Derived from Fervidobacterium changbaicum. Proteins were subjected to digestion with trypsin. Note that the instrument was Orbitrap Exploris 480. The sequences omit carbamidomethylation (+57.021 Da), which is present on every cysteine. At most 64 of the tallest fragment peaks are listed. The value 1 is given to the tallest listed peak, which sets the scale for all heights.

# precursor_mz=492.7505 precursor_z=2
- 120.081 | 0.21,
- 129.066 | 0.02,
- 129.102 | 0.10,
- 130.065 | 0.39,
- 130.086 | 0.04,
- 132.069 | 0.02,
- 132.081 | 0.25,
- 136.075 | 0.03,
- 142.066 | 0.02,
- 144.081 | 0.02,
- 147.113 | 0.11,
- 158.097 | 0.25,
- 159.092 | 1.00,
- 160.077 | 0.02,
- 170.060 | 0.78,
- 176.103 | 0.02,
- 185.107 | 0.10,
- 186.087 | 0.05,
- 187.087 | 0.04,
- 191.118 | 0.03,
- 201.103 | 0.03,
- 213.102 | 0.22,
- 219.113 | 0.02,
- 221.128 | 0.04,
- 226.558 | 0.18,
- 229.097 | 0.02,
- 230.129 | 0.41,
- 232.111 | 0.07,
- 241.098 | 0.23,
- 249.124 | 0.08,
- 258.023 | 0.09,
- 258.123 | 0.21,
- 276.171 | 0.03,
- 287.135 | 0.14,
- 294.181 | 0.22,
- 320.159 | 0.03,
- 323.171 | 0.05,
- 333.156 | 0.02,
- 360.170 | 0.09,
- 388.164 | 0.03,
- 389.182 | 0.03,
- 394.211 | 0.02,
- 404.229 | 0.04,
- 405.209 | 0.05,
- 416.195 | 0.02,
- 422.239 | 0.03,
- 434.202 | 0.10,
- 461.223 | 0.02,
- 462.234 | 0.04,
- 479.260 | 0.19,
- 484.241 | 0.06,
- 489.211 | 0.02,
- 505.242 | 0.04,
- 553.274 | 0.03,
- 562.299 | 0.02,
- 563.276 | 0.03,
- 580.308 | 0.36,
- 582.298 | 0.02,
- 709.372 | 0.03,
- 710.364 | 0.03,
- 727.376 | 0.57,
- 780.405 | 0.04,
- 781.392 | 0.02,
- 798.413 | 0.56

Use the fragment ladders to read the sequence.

At charge 2+, a precursor m/z of 492.7505 gives a neutral mass of 983.486 Da.

The y series is read from the C-terminus and starts from water plus a proton (19.018):
y1 147.113: +128.095 = K
y2 294.181: +147.068 = F
y3 422.239: +128.058 = Q
y4 479.260: +57.021 = G
y5 580.308: +101.048 = T
y6 727.376: +147.068 = F
y7 798.413: +71.037 = A
Interval from the last y ion to the full peptide (MH+): 186.08 = W

It matches WAFTGQFK, which is 983.487 Da by calculation.

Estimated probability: 99%
Assigned peaks:
m/z 159.092: Imm-W
m/z 727.376: y6
m/z 798.413: y7
m/z 230.129: a2
m/z 580.308: y5
m/z 294.181: y2
m/z 120.081: Imm-F
m/z 258.123: b2
m/z 479.260: y4
m/z 287.135: int TGQ
m/z 147.113: y1
m/z 434.202: int FTGQ
m/z 129.102: y1-H2O
m/z 249.124: int FT
m/z 484.241: precursor-NH3^2
m/z 186.087: int GQ
m/z 405.209: y3-NH3
m/z 130.086: y1-NH3
m/z 221.128: int FT-CO
m/z 404.229: y3-H2O
m/z 780.405: y7-H2O
m/z 462.234: y4-NH3
m/z 563.276: y5-NH3
m/z 422.239: y3
m/z 276.171: y2-H2O
m/z 191.118: int AF-CO
m/z 709.372: y6-H2O
m/z 320.159: int AFT
m/z 781.392: y7-NH3
m/z 219.113: int AF
m/z 562.299: y5-H2O
m/z 333.156: int GQF